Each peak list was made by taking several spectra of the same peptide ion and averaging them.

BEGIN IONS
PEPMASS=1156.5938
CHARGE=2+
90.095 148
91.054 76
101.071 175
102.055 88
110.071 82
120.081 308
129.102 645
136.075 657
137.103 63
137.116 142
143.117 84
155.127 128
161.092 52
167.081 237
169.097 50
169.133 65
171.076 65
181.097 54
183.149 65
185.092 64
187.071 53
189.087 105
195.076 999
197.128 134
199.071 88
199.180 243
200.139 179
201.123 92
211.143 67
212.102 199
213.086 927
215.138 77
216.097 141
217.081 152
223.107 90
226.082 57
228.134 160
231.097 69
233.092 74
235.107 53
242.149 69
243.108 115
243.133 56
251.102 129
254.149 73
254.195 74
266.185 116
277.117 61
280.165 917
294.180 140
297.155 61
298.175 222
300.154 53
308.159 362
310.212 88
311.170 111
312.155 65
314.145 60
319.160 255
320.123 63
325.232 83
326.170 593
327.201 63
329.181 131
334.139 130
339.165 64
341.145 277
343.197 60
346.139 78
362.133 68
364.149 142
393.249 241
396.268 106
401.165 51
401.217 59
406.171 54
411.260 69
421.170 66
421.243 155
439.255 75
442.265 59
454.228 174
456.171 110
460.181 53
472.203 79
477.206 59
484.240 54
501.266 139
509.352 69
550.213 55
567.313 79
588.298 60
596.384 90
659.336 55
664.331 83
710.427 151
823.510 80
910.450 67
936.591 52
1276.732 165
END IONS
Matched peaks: 343.197 is y3-NH3; 102.055 is a1
First choice: EM(carb)LIADGIDPNELLNSLAAVK(carb), about even, 60%

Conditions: The specimen is from Escherichia coli. Fragmented using HCD.